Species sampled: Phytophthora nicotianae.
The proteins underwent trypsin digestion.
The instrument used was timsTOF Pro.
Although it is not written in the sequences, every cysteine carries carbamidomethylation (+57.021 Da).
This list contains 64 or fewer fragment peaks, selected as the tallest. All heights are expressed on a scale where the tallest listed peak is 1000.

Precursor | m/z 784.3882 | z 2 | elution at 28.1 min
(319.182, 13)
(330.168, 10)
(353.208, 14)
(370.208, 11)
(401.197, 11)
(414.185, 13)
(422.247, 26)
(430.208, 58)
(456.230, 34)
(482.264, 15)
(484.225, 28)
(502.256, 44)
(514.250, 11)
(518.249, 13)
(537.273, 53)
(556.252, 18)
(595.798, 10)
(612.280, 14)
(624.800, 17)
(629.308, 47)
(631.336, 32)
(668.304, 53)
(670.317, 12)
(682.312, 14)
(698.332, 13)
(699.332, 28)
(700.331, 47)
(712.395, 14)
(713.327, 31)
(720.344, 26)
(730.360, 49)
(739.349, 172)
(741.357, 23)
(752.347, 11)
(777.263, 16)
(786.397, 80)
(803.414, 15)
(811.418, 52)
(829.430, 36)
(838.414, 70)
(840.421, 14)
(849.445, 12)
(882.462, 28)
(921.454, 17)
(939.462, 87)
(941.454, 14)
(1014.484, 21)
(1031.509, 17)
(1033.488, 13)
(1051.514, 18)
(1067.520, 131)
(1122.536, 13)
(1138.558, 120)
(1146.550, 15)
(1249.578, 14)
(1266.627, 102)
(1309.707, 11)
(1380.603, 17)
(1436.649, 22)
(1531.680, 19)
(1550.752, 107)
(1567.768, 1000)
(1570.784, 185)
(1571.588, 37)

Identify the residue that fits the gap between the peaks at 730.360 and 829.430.
The spacing of 99.070 matches valine (V), whose residue mass is 99.068.

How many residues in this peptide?
It contains 14 residues.

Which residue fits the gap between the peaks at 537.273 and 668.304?
The gap equals 131.031 and corresponds to methionine (M), which has a residue mass of 131.040.

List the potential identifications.
- LGMQAQTVAMDFQK - 99%

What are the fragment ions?
422.247 [y3]; 537.273 [y4]; 668.304 [y5]; 739.349 [y6]; 838.414 [y7]; 939.462 [y8]; 1067.520 [y9]; 1138.558 [y10]; 1266.627 [y11]; 699.332 [y12^2]; 430.208 [b4]; 629.308 [b6]; 730.360 [b7]; 829.430 [b8]; 1031.509 [b10]; 1146.550 [b11]; 921.454 [y8-18]; 1249.578 [y11-17]; 624.800 [y11-18^2]; 1436.649 [y13-18]; 484.225 [b5-17]; 612.280 [b6-17]; 713.327 [b7-17]; 811.418 [b8-18]; 882.462 [b9-18]; 1014.484 [b10-17]; 1567.768 [p]

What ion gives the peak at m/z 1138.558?
You are looking at y10 at m/z 1138.558, which corresponds to the last 10 residues (AQTVAMDFQK), charge 1+.

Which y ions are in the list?
y3, y4, y5, y6, y7, y8, y9, y10, y11 and y12.